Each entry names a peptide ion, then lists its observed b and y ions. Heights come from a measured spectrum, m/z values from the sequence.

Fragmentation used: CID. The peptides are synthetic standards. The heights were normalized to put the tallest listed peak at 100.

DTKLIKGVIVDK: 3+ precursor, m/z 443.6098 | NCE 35
picco 147.113: 10 = y1
picco 217.082: 10 = b2
picco 262.140: 10 = y2
picco 287.184: 3 = y5^2
picco 315.695: 7 = y6^2
picco 345.177: 7 = b3
picco 350.224: 3 = b6^2
picco 361.208: 28 = y3
picco 378.734: 14 = b7^2
picco 379.742: 21 = y7^2
picco 428.269: 48 = b8^2
picco 436.284: 14 = y8^2
picco 458.261: 14 = b4
picco 474.292: 48 = y4
picco 484.811: 17 = b9^2
picco 492.826: 45 = y9^2
picco 534.345: 62 = b10^2
picco 556.874: 48 = y10^2
picco 571.345: 41 = b5
picco 573.361: 24 = y5
picco 591.858: 100 = b11^2
picco 607.398: 17 = y11^2
picco 630.382: 69 = y6
picco 699.440: 14 = b6
picco 758.477: 7 = y7

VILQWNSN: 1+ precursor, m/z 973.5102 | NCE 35
picco 326.244: 5 = b3
picco 334.136: 2 = y3
picco 454.302: 23 = b4
picco 520.215: 55 = y4
picco 640.382: 100 = b5
picco 648.274: 57 = y5
picco 754.425: 73 = b6
picco 761.358: 90 = y6
picco 841.457: 90 = b7
picco 874.442: 3 = y7

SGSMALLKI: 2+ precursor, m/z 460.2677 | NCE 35
picco 132.102: 4 = y1
picco 145.061: 1 = b2
picco 232.093: 4 = b3
picco 260.197: 29 = y2
picco 344.725: 6 = y6^2
picco 363.133: 5 = b4
picco 373.281: 10 = y3
picco 388.241: 4 = y7^2
picco 394.720: 100 = b8^2
picco 416.752: 10 = y8^2
picco 434.170: 12 = b5
picco 486.365: 9 = y4
picco 547.254: 21 = b6
picco 557.402: 12 = y5
picco 660.339: 61 = b7
picco 688.443: 6 = y6
picco 775.475: 5 = y7
picco 788.433: 61 = b8

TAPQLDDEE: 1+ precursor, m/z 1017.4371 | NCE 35
picco 511.287: 3 = b5
picco 620.241: 4 = y5
picco 626.314: 2 = b6
picco 741.341: 6 = b7
picco 845.352: 100 = y7
picco 870.384: 15 = b8
picco 916.389: 1 = y8

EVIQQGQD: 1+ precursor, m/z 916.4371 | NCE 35
picco 262.103: 1 = y2
picco 319.125: 2 = y3
picco 342.202: 2 = b3
picco 447.183: 61 = y4
picco 470.261: 14 = b4
picco 575.242: 100 = y5
picco 598.320: 57 = b5
picco 655.341: 35 = b6
picco 688.326: 73 = y6
picco 783.400: 99 = b7

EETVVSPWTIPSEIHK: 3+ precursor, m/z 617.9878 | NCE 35
picco 355.695: 1 = y6^2
picco 555.801: 1 = y9^2
picco 604.327: 10 = y10^2
picco 647.843: 59 = y11^2
picco 697.377: 100 = y12^2
picco 710.383: 7 = y6
picco 746.912: 8 = y13^2
picco 797.435: 12 = y14^2

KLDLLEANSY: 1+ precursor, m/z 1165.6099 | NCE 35
picco 357.213: 2 = b3
picco 383.156: 2 = y3
picco 454.193: 3 = y4
picco 470.297: 8 = b4
picco 583.381: 39 = b5
picco 696.320: 6 = y6
picco 712.424: 58 = b6
picco 783.461: 90 = b7
picco 809.404: 14 = y7
picco 897.504: 66 = b8
picco 924.431: 3 = y8
picco 984.536: 100 = b9
picco 1037.515: 4 = y9

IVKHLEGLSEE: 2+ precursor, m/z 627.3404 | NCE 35
picco 213.160: 6 = b2
picco 277.103: 9 = y2
picco 296.202: 2 = b5^2
picco 341.255: 4 = b3
picco 360.724: 3 = b6^2
picco 364.135: 25 = y3
picco 389.235: 3 = b7^2
picco 445.777: 8 = b8^2
picco 457.217: 3 = y8^2
picco 477.219: 8 = y4
picco 478.314: 9 = b4
picco 489.293: 11 = b9^2
picco 521.264: 27 = y9^2
picco 534.241: 47 = y5
picco 553.814: 100 = b10^2
picco 570.798: 26 = y10^2
picco 591.398: 62 = b5
picco 663.283: 19 = y6
picco 720.440: 54 = b6
picco 776.367: 15 = y7
picco 777.462: 13 = b7
picco 890.546: 82 = b8
picco 913.426: 34 = y8
picco 977.578: 27 = b9
picco 1041.521: 44 = y9
picco 1106.620: 11 = b10
picco 1140.589: 2 = y10

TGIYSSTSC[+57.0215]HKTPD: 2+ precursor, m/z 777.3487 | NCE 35
picco 231.098: 14 = y2
picco 272.160: 6 = b3
picco 332.145: 10 = y3
picco 435.224: 5 = b4
picco 460.240: 6 = y4
picco 473.208: 2 = y8^2
picco 516.724: 2 = y9^2
picco 522.256: 3 = b5
picco 547.732: 1 = b10^2
picco 560.240: 7 = y10^2
picco 597.299: 7 = y5
picco 609.288: 2 = b6
picco 611.780: 4 = b11^2
picco 641.772: 19 = y11^2
picco 662.304: 100 = b12^2
picco 698.314: 12 = y12^2
picco 710.336: 23 = b7
picco 710.830: 27 = b13^2
picco 757.330: 5 = y6
picco 844.362: 9 = y7
picco 945.409: 6 = y8
picco 1032.442: 13 = y9
picco 1094.457: 14 = b10
picco 1119.474: 19 = y10
picco 1222.552: 37 = b11
picco 1282.537: 6 = y11
picco 1323.600: 43 = b12

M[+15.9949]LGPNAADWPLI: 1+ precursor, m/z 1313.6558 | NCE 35
picco 528.318: 7 = y4
picco 529.244: 3 = b5
picco 600.281: 7 = b6
picco 671.318: 9 = b7
picco 714.382: 2 = y6
picco 785.419: 2 = y7
picco 786.345: 39 = b8
picco 899.462: 2 = y8
picco 972.424: 100 = b9
picco 996.515: 9 = y9
picco 1053.536: 34 = y10
picco 1069.477: 7 = b10
picco 1166.620: 3 = y11
picco 1182.561: 52 = b11